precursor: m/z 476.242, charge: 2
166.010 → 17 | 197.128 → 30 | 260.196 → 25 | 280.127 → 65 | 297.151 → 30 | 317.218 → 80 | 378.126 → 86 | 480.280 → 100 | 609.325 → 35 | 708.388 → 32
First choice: ENVEYGLK
ID confidence: 50%
Next best: ADGVEYAVK (50%)
More than one peptide fits the precursor and some of the fragments.
Measured neutral mass: 950.469 Da
Explained peaks for the leading candidate:
166.010 → 17 [unassigned] | 197.128 → 30 [unassigned] | 260.196 → 25 [y2] | 280.127 → 65 [unassigned] | 297.151 → 30 [unassigned] | 317.218 → 80 [y3] | 378.126 → 86 [unassigned] | 480.280 → 100 [y4] | 609.325 → 35 [y5] | 708.388 → 32 [y6]

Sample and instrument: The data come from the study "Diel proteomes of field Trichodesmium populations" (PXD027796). Sample conditions: organism: Trichodesmium; material: colonies of mixed morphology; setting: open ocean surface, subtropical Atlantic; extract: SDS protein extract, tryptic digest. The proteins underwent trypsin digestion. The data come from Q Exactive HF.